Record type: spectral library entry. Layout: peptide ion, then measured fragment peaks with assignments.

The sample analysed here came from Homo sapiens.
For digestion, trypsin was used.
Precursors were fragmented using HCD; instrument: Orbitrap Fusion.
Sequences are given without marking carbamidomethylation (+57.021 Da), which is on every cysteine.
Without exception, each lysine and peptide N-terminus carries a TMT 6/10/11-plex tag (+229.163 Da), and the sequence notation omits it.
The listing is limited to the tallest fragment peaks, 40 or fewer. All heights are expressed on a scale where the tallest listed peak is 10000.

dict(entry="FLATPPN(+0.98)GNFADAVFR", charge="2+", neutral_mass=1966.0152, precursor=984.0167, peak_mz=[149.545, 149.553, 149.559, 173.461, 175.119, 230.170, 349.244, 376.276, 377.238, 462.329, 473.327, 490.323, 492.293, 533.365, 561.360, 618.377, 634.413, 644.400, 653.314, 662.408, 699.422, 804.446, 814.338, 940.558, 971.541, 975.013, 990.512, 996.490, 1094.493, 1111.517, 1208.568, 1287.595, 1288.596, 1305.620, 1406.672, 1477.706, 1590.790, 1808.885, 1809.896, 1812.897], h=[1643, 1207, 883, 1046, 1443, 4404, 1276, 908, 3982, 1102, 1199, 4453, 5562, 778, 7310, 1702, 1357, 962, 1350, 8384, 1670, 840, 1417, 916, 1277, 888, 1481, 10000, 845, 7988, 1874, 901, 1069, 3569, 1719, 1895, 1301, 933, 1829, 783], assignment=["", "", "", "", "y1", "tag ion", "a1", "", "b1", "a2", "", "b2", "y4", "a3", "b3", "", "a4", "b4-H2O", "y12²⁺", "b4", "", "", "", "", "b7", "p-H2O²⁺", "", "y9", "y10-NH3", "y10", "y11", "", "y12-NH3", "y12", "y13", "y14", "y15", "", "", ""])
Certainty: 99%

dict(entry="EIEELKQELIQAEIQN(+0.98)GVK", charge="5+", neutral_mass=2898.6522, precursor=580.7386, peak_mz=[101.071, 102.055, 120.081, 173.457, 200.103, 230.170, 242.150, 258.108, 329.145, 376.275, 379.223, 442.229, 472.297, 475.344, 486.324, 486.613, 532.366, 591.863, 600.866, 601.376, 615.368, 628.702, 647.393, 664.895, 715.420, 728.916, 729.416, 730.369, 731.386, 758.425, 771.962, 775.450, 777.451, 785.459, 785.959, 842.500, 888.537, 906.531, 942.048, 1006.570], h=[1193, 1484, 1160, 2534, 676, 2490, 1337, 784, 1213, 10000, 936, 1067, 1255, 1682, 721, 1410, 3328, 624, 5938, 2216, 621, 650, 6382, 3081, 978, 820, 8945, 2966, 1220, 1692, 1038, 1971, 1008, 742, 6934, 3237, 953, 1575, 956, 1866], assignment=["imm Q", "imm E", "", "", "internal-QA", "tag ion", "internal-IQ", "internal-QE", "internal-QAE", "y1", "", "internal-IQAE", "b2", "y2", "internal-KQ", "", "y3", "b6-H2O²⁺", "b6²⁺", "", "internal-KQE", "", "y4", "b7²⁺", "", "", "b8²⁺", "", "", "y5-NH3", "", "y5", "b9-NH3²⁺", "", "b9²⁺", "b10²⁺", "y6", "b11²⁺", "b12²⁺", "b13²⁺"])
Certainty: 99%